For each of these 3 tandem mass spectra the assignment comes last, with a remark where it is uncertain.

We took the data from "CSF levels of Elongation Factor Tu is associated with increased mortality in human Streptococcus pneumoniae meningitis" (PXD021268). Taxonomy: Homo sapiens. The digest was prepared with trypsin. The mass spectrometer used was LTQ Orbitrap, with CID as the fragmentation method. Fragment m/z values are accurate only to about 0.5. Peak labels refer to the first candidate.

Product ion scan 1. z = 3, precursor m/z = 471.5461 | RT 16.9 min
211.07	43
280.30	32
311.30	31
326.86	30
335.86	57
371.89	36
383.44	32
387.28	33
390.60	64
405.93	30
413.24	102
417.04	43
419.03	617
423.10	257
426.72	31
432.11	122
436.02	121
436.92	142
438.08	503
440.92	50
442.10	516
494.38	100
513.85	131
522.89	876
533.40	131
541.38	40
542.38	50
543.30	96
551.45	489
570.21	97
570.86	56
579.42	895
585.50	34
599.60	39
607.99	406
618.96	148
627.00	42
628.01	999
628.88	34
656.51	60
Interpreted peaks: {"y11^3+": 419.03, "y3": 432.11, "y7^2+": 436.92, "b8^2+": 440.92, "y8^2+": 494.38, "y9-H2O^2+": 513.85, "y9^2+": 522.89, "y4": 533.40, "b5": 541.38, "y10^2+": 579.42, "y11-H2O^2+": 618.96, "y11^2+": 628.01}
Interpretation: (cam)-TPLGDTTHTC(cam)PR 65%
Measured neutral mass: 1411.616 Da

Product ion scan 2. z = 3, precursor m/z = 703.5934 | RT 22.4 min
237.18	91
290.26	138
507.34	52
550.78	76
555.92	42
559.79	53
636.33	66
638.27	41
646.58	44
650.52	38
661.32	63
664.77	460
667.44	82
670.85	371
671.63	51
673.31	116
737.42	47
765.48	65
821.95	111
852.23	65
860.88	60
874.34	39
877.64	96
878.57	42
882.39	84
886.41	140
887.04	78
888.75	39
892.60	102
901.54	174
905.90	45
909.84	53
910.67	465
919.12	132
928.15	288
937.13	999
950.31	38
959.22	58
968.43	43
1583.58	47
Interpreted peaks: -
Interpretation: unassigned
Measured neutral mass: 2107.758 Da

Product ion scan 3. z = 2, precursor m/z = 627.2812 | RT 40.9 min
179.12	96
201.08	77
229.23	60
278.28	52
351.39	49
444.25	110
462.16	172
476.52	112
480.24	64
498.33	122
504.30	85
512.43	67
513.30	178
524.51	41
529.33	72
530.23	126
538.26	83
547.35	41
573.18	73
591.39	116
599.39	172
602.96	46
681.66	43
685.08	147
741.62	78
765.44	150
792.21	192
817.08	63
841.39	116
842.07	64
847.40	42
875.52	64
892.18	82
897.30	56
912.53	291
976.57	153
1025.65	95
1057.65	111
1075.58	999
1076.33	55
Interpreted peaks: {"y1": 179.12, "a2": 201.08, "b2": 229.23, "y2": 278.28, "y8-H2O^2+": 504.30, "y8^2+": 513.30, "y5-H2O": 591.39, "y6": 765.44, "b7": 875.52, "y7": 912.53, "b8": 976.57, "y8": 1025.65, "b9-H2O": 1057.65, "b9": 1075.58}
Interpretation: DLLFRDDTVC(cam) 99%
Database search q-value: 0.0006
Source protein: Serotransferrin (TF, P02787)
Residues: 647-656
Taxon: Homo sapiens
Measured neutral mass: 1252.548 Da